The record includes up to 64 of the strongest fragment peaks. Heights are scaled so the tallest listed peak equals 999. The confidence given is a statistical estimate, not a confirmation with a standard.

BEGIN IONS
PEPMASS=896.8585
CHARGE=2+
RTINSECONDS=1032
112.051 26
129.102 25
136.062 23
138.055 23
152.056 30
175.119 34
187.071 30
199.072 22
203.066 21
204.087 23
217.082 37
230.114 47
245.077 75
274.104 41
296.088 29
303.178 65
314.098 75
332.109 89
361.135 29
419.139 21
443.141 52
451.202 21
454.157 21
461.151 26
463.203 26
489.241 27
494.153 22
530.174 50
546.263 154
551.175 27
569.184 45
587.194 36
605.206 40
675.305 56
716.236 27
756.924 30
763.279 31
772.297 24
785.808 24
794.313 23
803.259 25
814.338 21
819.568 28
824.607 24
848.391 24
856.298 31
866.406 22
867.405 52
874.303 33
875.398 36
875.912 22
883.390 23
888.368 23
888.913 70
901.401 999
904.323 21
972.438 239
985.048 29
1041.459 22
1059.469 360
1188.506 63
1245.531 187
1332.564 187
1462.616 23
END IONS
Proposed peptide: ESDESGESAPEEGGEGAR (near certain, 99%)
Mods: none
Precursor mass error: -0.4 ppm
Share of listed intensity explained: 77%
Bond coverage: 13 of 17
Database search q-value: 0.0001
Neutral mass: 1791.702 Da
Order not fixed by the main ion series: E1-S2, P10-E11, G14-E15, G16-A17
Fragment ions: y1 175.119; internal-GE 187.071; b2-H2O 199.072; internal-SD 203.066; b2 217.082; internal-DE 245.077; internal-ESG 274.104; y3 303.178; b3-H2O 314.098; b3 332.109; internal-SGES 361.135; internal-SDES 419.139; b4-H2O 443.141; y9²⁺ 451.202; b4 461.151; y5 489.241; b5-H2O 530.174; y6 546.263; b6-H2O 587.194; b6 605.206; y7 675.305; b7-H2O 716.236; b9-H2O 874.303; y9-H2O 883.390; y9 901.401; y10 972.438; y11-H2O 1041.459; y11 1059.469; y12 1188.506; y13 1245.531; y14 1332.564

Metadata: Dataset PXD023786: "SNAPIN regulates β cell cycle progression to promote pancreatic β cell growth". The sample was sourced from Mus musculus. Digestion was done with trypsin. Acquisition details: instrument Orbitrap Fusion Lumos, fragmentation HCD.